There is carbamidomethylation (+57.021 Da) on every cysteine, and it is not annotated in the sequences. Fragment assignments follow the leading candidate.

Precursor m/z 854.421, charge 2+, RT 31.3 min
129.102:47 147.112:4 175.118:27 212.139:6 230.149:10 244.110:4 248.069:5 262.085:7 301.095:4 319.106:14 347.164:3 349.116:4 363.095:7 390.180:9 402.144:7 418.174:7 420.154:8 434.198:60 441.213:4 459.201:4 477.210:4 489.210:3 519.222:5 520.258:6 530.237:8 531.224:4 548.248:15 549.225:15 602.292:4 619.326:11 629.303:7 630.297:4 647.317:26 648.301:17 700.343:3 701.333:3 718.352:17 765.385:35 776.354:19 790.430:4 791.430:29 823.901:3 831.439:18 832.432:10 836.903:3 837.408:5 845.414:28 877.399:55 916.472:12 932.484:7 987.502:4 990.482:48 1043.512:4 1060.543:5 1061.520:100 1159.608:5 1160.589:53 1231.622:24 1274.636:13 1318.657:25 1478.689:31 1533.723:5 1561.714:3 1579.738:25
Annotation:
175.118,y(1)
212.139,b(2)-H2O
230.149,b(2)
248.069,internal-CS
262.085,internal-TC
301.095,internal-CSA-H2O
319.106,internal-CSA
347.164,y(3)
349.116,internal-TCS
390.180,b(3)
418.174,internal-CSAV
420.154,internal-TCSA
434.198,y(4)
459.201,b(4)-H2O
477.210,b(4)
530.237,b(5)-H2O
531.224,b(5)-NH3
548.248,b(5)
549.225,y(5)
619.326,a(6)
629.303,b(6)-H2O
647.317,b(6)
700.343,b(7)-H2O
701.333,b(7)-NH3
718.352,b(7)
776.354,y(7)
831.439,b(8)
845.414,p-H2O 2+
877.399,y(8)
932.484,b(9)
990.482,y(9)
1043.512,b(10)-NH3
1060.543,b(10)
1061.520,y(10)
1159.608,b(11)
1160.589,y(11)
1231.622,y(12)
1274.636,b(12)
1318.657,y(13)
1478.689,y(14)
1533.723,b(15)
1561.714,y(15)-H2O
1579.738,y(15)
Peptide: KTCSAVALTQVDSGDR
Match confidence: secure
Mods: only the fixed ones
Calculated monoisotopic mass: 1706.8257 Da
Matched intensity: 78%
Backbone bonds with an ion: 14 of 15
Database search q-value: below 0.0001
Organism: Nasonia vitripennis

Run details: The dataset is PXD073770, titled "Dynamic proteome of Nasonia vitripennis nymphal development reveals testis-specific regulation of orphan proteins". The sample comes from Nasonia vitripennis. Protein cleavage by trypsin. MS used: Q Exactive HF.